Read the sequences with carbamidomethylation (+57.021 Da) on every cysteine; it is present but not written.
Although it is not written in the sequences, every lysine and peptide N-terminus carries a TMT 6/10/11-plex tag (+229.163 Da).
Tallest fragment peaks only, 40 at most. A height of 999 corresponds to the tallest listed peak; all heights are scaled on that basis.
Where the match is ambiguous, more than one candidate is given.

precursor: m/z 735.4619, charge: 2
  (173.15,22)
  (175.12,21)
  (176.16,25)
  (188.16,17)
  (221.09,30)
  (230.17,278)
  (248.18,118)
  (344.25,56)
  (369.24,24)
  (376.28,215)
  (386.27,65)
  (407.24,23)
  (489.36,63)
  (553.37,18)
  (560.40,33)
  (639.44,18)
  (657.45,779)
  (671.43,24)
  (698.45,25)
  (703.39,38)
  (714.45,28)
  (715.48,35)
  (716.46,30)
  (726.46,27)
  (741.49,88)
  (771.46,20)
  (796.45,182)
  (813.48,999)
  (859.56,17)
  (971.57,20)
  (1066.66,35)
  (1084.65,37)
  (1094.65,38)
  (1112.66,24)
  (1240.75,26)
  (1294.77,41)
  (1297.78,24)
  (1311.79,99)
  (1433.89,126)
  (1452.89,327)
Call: RLAQDPALK - firm
Modified residues: only the fixed ones; Elemental formula: C60[13C]8H118N16[15N]2O17; Theoretical neutral mass: 1468.9131 Da; Precursor mass error: -2.6 ppm; Bonds covered: 7 of 8; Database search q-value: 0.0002; Precursor neutral mass: 1468.909 Da
Ion assignments: intact tag = 230.17, y1 = 376.28, b1 = 386.27, b5++ = 407.24, y2 = 489.36, b3-NH3 = 553.37, y3 = 560.40, y4-H2O = 639.44, y4 = 657.45, b4 = 698.45, parent-H2O++ = 726.46, b5-NH3 = 796.45, b5 = 813.48, y7 = 971.57, a8 = 1066.66, y8 = 1084.65, b8 = 1094.65

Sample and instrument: The sample was obtained from Staphylococcus aureus. The sample: tmt mix: ticagrelor doses and temperatures (2D thermal proteome profiling). The peptides come from proteins digested with trypsin. The spectra were recorded on Q Exactive.